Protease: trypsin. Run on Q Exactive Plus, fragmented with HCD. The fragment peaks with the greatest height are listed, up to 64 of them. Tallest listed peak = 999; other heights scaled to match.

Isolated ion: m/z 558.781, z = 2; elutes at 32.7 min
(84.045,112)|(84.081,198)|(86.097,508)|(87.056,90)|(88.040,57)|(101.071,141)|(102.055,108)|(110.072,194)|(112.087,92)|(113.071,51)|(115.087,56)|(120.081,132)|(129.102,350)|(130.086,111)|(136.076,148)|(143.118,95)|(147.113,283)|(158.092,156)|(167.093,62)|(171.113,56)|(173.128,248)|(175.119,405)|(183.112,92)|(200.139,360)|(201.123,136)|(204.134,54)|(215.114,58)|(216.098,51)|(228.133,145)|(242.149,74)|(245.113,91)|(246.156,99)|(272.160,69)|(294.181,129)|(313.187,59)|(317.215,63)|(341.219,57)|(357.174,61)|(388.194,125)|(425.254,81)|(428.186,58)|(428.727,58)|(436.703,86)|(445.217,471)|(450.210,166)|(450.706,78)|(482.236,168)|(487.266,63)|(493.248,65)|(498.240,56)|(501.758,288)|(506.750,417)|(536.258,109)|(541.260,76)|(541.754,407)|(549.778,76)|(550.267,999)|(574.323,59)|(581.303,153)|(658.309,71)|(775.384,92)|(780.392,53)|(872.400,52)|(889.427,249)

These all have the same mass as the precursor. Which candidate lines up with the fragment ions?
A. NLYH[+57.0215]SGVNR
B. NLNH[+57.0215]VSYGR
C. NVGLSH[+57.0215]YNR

B. Matches among the b and y ions: 5 for A, 10 for B and 2 for C.

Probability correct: 0.90
Annotation: 86.10 is imm L/I, 87.06 is a1, 110.07 is imm H, 112.09 is imm R-NH3, 136.08 is imm Y, 158.09 is y1-NH3, 175.12 is y1, 200.14 is a2, 215.11 is y2-NH3, 228.13 is b2, 388.19 is y6²⁺, 436.70 is y7-NH3²⁺, 445.22 is y7²⁺, 482.24 is y4, 493.25 is y8-NH3²⁺, 501.76 is y8²⁺, 536.26 is b4, 549.78 is precursor-H2O²⁺, 550.27 is precursor-NH3²⁺, 581.30 is y5, 775.38 is y6, 872.40 is y7-NH3, 889.43 is y7